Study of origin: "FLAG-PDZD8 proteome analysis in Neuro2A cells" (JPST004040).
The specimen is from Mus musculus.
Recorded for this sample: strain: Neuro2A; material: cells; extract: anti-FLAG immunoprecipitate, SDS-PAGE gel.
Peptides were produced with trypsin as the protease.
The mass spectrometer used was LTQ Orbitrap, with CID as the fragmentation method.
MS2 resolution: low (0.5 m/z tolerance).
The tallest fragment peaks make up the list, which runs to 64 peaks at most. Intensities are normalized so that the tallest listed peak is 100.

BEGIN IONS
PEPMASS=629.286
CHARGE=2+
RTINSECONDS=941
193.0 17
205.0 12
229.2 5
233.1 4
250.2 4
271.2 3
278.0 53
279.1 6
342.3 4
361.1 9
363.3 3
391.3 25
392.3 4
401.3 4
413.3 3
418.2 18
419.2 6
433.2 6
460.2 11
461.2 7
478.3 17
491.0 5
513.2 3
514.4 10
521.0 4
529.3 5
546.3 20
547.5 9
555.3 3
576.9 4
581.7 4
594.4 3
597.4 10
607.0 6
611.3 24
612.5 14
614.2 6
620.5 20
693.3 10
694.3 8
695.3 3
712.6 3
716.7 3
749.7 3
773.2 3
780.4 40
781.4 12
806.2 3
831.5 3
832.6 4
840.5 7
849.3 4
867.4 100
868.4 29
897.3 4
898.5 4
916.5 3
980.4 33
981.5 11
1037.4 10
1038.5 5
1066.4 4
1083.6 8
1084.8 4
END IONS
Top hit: [+57.0215]-YGLSSM[+15.9949]QGWR (85%)
Molecular formula: C54H80N16O17S
Calculated mass: 1256.5608 Da
Cleavages seen: 9 of 9
Neutral mass: 1256.557 Da
Order not shown by the fragments: none
Interpreted peaks: y(7) = 867.4 | b(2) = 278.0 | y(6) = 780.4 | y(8) = 980.4 | y(7) isotope = 868.4 | b(3) = 391.3 | y(4) = 546.3 | parent-18^2+ = 620.5 | y(3) = 418.2 | a(1) = 193.0 | b(4) = 478.3 | y(6) isotope = 781.4 | b(4)-18 = 460.2 | y(8) isotope = 981.5 | y(9) = 1037.4 | y(5) = 693.3 | y(2) = 361.1 | b(9) = 1083.6 | b(7) = 840.5 | y(3) isotope = 419.2 | y(9) isotope = 1038.5 | y(4)-17 = 529.3 | y(3)-17 = 401.3 | a(2) = 250.2 | b(9)-17 = 1066.4 | b(9) isotope = 1084.8 | b(8) = 897.3 | y(7)-18 = 849.3 | b(3) isotope = 392.3 | a(3) = 363.3